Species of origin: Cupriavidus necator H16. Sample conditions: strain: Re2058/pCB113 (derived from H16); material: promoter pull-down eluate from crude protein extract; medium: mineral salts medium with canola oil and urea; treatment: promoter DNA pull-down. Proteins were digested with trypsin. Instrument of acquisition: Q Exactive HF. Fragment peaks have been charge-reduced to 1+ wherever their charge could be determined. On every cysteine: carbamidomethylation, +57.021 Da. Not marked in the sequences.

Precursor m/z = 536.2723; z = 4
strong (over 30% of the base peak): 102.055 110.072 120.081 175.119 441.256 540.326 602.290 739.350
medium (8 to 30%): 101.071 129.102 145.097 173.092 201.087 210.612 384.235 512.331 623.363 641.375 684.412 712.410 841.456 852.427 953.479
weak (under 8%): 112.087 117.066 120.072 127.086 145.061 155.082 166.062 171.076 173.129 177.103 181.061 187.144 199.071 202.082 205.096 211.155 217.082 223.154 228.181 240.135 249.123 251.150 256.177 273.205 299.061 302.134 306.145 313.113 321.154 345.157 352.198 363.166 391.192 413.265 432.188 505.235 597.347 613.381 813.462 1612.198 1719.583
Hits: {"RVQGVTAESGGFTIHPNTDR": "confident"}
Modifications: none | Molecular formula: C90H144N30O31 | Calculated mass: 2141.0614 Da | Precursor mass error: -0.6 ppm | Explained intensity: 87% | From protein: DUF541 domain-containing protein (H16_A2977, Q0K7G8) | Organism: Cupriavidus necator | Residues whose order the peaks leave open: R1-V2, S9-F12, T18-D19
Peak annotations: immonium Q 101.071; immonium E 102.055; immonium H 110.072; immonium R-NH3 112.087; int. SG-CO 117.066; b2-NH3 2+ 120.081; int. SG 145.061; int. TA-CO 145.097; int. TA-H2O 155.082; int. TA 173.092; y1 175.119; int. GF-CO 177.103; int. ES-H2O 199.071; int. AE 201.087; int. SGG 202.082; int. GF 205.096; int. ES 217.082; int. IH-CO 223.154; a2 228.181; int. FT 249.123; int. IH 251.150; b2 256.177; int. TAE 302.134; int. GFT 306.145; int. TIH 352.198; int. GGFT 363.166; b3 384.235; y3 391.192; a4 413.265; b4 441.256; y4 505.235; a5 512.331; b5 540.326; y5 602.290; a6 613.381; b6-H2O 623.363; b6 641.375; a7 684.412; b7 712.410; y6 739.350; a8 813.462; b8 841.456; y7 852.427; y8 953.479